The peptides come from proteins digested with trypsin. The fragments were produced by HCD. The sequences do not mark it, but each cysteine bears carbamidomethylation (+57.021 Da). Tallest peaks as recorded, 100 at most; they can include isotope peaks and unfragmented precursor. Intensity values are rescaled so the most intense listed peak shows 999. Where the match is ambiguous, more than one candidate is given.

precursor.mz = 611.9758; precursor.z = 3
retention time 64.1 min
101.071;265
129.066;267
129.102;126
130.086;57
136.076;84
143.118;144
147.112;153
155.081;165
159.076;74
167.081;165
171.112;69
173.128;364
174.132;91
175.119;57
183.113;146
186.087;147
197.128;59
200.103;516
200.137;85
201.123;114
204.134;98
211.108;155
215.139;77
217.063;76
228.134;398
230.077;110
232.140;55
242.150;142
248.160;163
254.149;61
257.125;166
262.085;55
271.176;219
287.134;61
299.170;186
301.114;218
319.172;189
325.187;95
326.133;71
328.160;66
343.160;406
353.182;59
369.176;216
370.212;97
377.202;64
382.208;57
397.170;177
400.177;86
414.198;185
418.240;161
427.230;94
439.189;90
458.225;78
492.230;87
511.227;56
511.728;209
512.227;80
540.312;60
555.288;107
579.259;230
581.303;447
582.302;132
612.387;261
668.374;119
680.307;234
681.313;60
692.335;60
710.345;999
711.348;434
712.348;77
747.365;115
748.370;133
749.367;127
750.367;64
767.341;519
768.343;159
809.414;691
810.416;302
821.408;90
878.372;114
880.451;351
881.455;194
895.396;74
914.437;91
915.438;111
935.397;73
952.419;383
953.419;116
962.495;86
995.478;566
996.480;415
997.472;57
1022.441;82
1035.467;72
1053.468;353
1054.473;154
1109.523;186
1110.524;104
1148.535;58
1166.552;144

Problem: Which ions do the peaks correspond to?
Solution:
* 147.112 = y1
* 248.160 = y2
* 377.202 = y3
* 492.230 = y4
* 579.259 = y5
* 680.307 = y6
* 767.341 = y7
* 895.396 = y8
* 952.419 = y9
* 1053.468 = y10
* 1166.552 = y11
* 129.066 = b2
* 200.103 = b3
* 299.170 = b4
* 427.230 = b5
* 555.288 = b7
* 668.374 = b8
* 129.102 = y1-H2O
* 130.086 = y1-NH3
* 878.372 = y8-NH3
* 935.397 = y9-NH3
* 1035.467 = y10-H2O
* 1148.535 = y11-H2O
* 101.071 = a2
* 271.176 = a4
* 242.150 = int AAV
* 257.125 = int QGA
* 287.134 = int TGQ
* 681.313 = y6 13C
* 768.343 = y7 13C
* 953.419 = y9 13C
* 1054.473 = y10 13C

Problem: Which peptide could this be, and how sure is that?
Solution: GAAVQGAILTGQSTSDETK, confident

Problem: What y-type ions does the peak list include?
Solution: y1, y2, y3, y4, y5, y6, y7, y8, y9, y10 and y11.